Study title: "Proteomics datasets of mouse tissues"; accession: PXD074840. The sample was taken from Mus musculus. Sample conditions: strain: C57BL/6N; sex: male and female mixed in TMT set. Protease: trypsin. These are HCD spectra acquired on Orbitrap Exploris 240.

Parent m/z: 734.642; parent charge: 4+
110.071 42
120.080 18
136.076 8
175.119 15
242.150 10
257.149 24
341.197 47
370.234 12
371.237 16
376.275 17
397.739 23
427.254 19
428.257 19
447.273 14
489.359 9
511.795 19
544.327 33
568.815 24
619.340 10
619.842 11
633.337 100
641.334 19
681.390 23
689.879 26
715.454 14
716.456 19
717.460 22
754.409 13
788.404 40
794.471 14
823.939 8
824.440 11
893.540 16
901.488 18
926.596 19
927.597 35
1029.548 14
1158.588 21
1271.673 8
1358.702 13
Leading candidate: [+229.1629]-QSVHLVENEIQASIEQIFSHLER
Posterior probability: 99%
Alternative assignments: none
Modifications: a TMT 6/10/11-plex tag on the N-terminus | Elemental formula: C126[13C]4H208N35[15N]O41 | Calculated monoisotopic mass: 2934.5402 Da | Cleavages seen: 16 of 22 | Protein match: Golgi SNAP receptor complex member 2 (Gosr2, O35166) | Protein positions: 28-50
Peak annotations: 633.337 is b9²⁺, 341.197 is b4²⁺, 110.071 is immonium H, 788.404 is y6, 544.327 is b3, 689.879 is b10²⁺, 568.815 is b8²⁺, 681.390 is b4, 397.739 is b5²⁺, 1158.588 is y9, 511.795 is b7²⁺, 641.334 is y5, 427.254 is b2-H2O, 901.488 is y7, 120.080 is immonium F, 893.540 is b6, 175.119 is y1, 794.471 is b5, 447.273 is b6²⁺, 1029.548 is y8, 1358.702 is y11, 824.440 is b13-H2O²⁺ isotope, 242.150 is int(IQ), 1271.673 is y10, 823.939 is b13-H2O²⁺